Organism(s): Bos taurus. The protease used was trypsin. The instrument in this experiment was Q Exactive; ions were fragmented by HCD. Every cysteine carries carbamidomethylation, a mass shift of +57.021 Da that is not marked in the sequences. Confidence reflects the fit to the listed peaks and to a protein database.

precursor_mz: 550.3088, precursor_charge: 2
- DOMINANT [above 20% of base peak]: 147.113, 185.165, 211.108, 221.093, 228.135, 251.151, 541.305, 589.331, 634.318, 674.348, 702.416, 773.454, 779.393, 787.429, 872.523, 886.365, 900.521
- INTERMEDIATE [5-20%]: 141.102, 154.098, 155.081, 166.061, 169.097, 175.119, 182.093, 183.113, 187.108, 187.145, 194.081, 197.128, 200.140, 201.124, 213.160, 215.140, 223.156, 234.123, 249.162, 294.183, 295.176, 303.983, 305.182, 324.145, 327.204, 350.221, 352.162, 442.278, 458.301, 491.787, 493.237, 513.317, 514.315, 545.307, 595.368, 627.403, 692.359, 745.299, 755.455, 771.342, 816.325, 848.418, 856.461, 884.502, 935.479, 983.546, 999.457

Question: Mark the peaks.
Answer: 175.119 is y1, 545.307 is y4, 674.348 is y5, 787.429 is y6, 900.521 is y7, 182.093 is b2-18, 295.176 is b3-18, 541.305 is parent-18^2

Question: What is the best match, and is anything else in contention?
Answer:
  QALLEEQLR: 99%
Apparently also in the isolation window: VQVALGNIASK, 2+, precursor 550.33. Ions: 147.113 is y1, 228.135 is b2, 305.182 is y3, 327.204 is b3, 589.331 is y6, 702.416 is y7, 773.454 is y8, 872.523 is y9